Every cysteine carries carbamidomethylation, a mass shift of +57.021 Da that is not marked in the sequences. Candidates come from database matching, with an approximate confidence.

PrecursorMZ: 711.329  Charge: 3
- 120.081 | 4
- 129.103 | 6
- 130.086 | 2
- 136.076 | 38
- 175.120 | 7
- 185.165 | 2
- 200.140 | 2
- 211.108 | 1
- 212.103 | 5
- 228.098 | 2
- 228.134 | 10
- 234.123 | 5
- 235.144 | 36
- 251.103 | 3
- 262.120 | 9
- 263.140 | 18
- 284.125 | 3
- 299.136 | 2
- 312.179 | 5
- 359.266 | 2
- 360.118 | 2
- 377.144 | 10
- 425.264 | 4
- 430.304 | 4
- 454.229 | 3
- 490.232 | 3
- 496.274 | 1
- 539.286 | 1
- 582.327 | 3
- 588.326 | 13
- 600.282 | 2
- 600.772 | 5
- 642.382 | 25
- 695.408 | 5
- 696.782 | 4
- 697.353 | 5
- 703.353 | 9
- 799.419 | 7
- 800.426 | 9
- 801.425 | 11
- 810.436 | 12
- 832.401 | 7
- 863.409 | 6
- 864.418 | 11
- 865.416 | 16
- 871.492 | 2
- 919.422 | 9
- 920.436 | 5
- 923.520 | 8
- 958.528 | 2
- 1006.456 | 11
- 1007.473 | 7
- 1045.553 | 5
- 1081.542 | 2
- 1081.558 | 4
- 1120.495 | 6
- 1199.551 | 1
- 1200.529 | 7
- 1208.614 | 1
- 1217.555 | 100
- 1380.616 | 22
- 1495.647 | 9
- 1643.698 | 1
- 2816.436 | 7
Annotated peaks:
y(1) 175.120
y(2) 312.179
y(3) 425.264
y(4) 588.326
y(5) 703.353
y(6) 832.401
y(7) 919.422
y(8) 1006.456
y(9) 1120.495
y(10) 1217.555
y(11) 1380.616
y(12) 1495.647
b(2) 263.140
y(10)-H2O 1199.551
y(10)-NH3 1200.529
y(10)-H2O²⁺ 600.282
y(10)-NH3²⁺ 600.772
a(2) 235.144
int IN-CO 200.140
int PN 212.103
int IN 228.134
int NF-CO 234.123
int NF 262.120
int PNS 299.136
int NFD 377.144
int INFD 490.232
imm. F 120.081
imm. Y 136.076
Best match: YVINFDYPNSSEDYIHR [99%]
Mods: none; Chemical formula: C97H134N24O31; Monoisotopic mass: 2130.9647 Da; Matched intensity: 65%; Backbone bonds with an ion: 13 of 16; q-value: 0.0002; Order not shown by the fragments: Y1-V2, I3-F5

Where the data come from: Species in the dataset: Spodoptera frugiperda and Trichoplusia ni. Conditions of this sample: strain: High Five; material: cells; extract: tryptic peptides, high pH reversed-phase prefractionated; method: MaxQuant Andromeda peak list, HCD FTMS. Enzymatic digestion was performed using trypsin. Processing: isotope clusters collapsed and converted to charge 1; other peaks left as measured.